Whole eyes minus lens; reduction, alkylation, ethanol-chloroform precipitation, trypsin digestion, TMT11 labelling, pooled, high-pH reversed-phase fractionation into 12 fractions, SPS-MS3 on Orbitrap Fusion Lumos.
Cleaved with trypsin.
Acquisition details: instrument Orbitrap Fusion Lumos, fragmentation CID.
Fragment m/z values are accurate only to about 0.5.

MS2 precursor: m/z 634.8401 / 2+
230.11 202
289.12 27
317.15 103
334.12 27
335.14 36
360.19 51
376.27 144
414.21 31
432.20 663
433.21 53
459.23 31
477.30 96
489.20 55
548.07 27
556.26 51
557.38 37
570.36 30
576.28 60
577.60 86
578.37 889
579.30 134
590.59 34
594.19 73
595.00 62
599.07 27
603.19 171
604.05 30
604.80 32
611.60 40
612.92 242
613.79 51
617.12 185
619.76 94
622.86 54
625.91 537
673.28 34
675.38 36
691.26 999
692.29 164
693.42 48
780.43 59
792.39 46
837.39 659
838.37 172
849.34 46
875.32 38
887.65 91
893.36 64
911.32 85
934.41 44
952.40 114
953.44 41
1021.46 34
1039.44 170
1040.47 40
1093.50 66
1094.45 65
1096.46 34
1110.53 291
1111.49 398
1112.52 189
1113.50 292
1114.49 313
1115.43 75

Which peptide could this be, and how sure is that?
- [TMT6plex]-SDGSDTTK[TMT6plex] | very strong

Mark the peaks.
376.27 -> y1 +K[TMT6plex]; 477.30 -> y2 +T; 578.37 -> y3 +T; 780.43 -> y5 +SD; 837.39 -> y6 +G; 952.40 -> y7 +D; 317.15 -> b1 +[TMT6plex]-S; 432.20 -> b2 +D; 489.20 -> b3 +G; 576.28 -> b4 +S; 691.26 -> b5 +D; 792.39 -> b6 +T; 893.36 -> b7 +T; 459.23 -> y2-18; 675.38 -> y4-18; 934.41 -> y7-18; 414.21 -> b2-18; 673.28 -> b5-18; 875.32 -> b7-18; 289.12 -> a1; 625.91 -> parent-18^2; 433.21 -> b2+i; 579.30 -> y3+i; 692.29 -> b5+i; 838.37 -> y6+i; 953.44 -> y7+i

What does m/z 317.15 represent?
m/z 317.15 is identified as b1, representing the first residue (S), charge 1+.

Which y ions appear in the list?
y1, y2, y3, y5, y6 and y7.

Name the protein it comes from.
Beta-gamma crystallin domain containing 3 (Crybg3, A0A338P6N4), residues 433 to 440.

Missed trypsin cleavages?
It has none.